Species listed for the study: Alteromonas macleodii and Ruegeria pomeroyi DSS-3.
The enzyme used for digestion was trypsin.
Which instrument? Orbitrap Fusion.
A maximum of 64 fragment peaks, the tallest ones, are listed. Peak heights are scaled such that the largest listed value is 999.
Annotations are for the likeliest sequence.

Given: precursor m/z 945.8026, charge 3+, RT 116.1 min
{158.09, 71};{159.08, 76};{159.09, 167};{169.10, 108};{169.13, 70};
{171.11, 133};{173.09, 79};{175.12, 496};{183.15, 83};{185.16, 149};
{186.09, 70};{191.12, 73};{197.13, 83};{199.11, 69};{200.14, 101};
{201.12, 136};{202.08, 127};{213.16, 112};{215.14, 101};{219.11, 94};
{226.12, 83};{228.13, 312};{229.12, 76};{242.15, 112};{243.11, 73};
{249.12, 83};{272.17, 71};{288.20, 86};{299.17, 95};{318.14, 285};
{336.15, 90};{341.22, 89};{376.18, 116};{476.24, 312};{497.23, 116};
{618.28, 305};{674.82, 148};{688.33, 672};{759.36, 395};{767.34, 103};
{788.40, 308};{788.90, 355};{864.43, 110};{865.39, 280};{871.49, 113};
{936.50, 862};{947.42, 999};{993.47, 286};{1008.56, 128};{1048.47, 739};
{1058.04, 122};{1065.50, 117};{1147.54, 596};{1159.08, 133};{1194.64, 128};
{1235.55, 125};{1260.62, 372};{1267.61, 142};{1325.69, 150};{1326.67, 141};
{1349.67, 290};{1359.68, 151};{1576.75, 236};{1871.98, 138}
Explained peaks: 175.12 y1 +R, 476.24 y4 +EAT, 688.33 y6 +PD, 759.36 y7 +A, 947.42 y9 +GM, 1048.47 y10 +T, 1147.54 y11 +V, 1260.62 y12 +I, 1359.68 y13 +V, 865.39 b8, 993.47 b9 +Q, 497.23 b9^2, 1235.55 b12 +ANG, 618.28 b12^2, 674.82 b13^2 +L, 158.09 y1-NH3, 336.15 y6-NH3^2, 159.08 int. TG, 169.10 int. AP, 171.11 int. GL, 173.09 int. AT, 185.16 int. VI-CO, 186.09 int. AN, 200.14 int. VQ-CO, 201.12 int. VT, 213.16 int. VI, 228.13 int. VQ, 229.12 int. EV, 242.15 int. LQ, 243.11 int. ANG, 299.17 int. VQA, 341.22 int. LQV, 159.09 imm. W
Best candidate: AGHNWAEVQANGLQVIVTGMAPDEATR
Estimated confidence: almost certain, 99%
Precursor mass error: +3.2 ppm
Matched intensity: 62%
Bonds covered: 13 of 26
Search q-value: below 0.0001
Source protein: OmpA domain protein (SPO3631, Q5LMD3)
Location: 46-72
Organism: Ruegeria pomeroyi
Residues whose order the peaks leave open: A1-V8, A10-G12, G19-M20, P22-D23, E24-T26